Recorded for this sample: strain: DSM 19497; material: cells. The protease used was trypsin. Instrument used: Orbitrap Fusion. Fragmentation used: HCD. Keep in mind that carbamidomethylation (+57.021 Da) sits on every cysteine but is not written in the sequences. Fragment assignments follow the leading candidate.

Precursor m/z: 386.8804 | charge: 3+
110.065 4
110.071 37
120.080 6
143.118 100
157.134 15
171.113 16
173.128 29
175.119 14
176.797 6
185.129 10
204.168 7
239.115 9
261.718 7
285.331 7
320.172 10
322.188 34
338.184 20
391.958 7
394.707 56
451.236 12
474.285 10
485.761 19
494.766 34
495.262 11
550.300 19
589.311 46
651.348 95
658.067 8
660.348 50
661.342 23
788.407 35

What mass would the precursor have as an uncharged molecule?
First m/z − 1.00728, then × 3: 1157.619 Da.

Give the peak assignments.
y1: 175.119
y2: 322.188
y3: 451.236
y4: 550.300
y5: 651.348
y6: 788.407
y6²⁺: 394.707
y8²⁺: 494.766
b2: 171.113
y8-H2O²⁺: 485.761
a2: 143.118
internal HT: 239.115
internal SLH-H2O: 320.172
internal SLH: 338.184
immonium H: 110.071
immonium F: 120.080

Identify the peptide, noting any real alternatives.
#1 GLSLHTVEFR (confidence 0.99)

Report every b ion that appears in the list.
b2.